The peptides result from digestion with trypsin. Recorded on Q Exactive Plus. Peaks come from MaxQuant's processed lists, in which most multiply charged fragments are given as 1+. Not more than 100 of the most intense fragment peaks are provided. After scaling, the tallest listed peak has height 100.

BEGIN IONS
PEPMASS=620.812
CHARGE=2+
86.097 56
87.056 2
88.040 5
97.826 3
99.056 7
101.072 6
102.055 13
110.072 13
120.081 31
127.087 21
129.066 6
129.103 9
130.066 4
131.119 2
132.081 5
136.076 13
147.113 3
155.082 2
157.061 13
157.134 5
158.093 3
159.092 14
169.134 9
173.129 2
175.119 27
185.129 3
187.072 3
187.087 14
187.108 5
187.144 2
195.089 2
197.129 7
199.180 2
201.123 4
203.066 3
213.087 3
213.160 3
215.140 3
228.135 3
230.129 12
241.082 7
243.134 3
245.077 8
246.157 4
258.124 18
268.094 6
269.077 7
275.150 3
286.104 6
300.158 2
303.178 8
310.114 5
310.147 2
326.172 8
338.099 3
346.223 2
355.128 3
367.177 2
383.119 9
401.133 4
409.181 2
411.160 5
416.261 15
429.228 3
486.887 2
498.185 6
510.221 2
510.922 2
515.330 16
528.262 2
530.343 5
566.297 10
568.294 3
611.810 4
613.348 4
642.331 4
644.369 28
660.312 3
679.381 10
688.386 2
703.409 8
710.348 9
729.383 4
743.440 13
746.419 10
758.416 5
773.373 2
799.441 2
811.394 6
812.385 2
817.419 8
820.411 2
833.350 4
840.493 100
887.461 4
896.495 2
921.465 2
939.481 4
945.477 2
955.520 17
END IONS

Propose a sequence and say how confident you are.
- [+27.9949]-QEDPVEVLQR, probability 0.85

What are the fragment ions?
ion	m/z
imm. L/I	86.097
imm. D	88.040
imm. Q	101.072
imm. E	102.055
a1+	129.066
b1+	157.061
y1-NH3+	158.093
internal PV-CO	169.134
y1+	175.119
internal PV	197.129
internal DP	213.087
internal VL	213.160
internal ED	245.077
b2-H2O+	268.094
b2-NH3+	269.077
b2+	286.104
y2+	303.178
internal PVE	326.172
b3-H2O+	383.119
b3+	401.133
y3+	416.261
b4+	498.185
y4+	515.330
prec-H2O++	611.810
y5+	644.369
y6+	743.440
y7+	840.493
y8+	955.520

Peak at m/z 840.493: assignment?
The peak at m/z 840.493 is assigned to y7+, which represents the last 7 residues (PVEVLQR), charge 1+.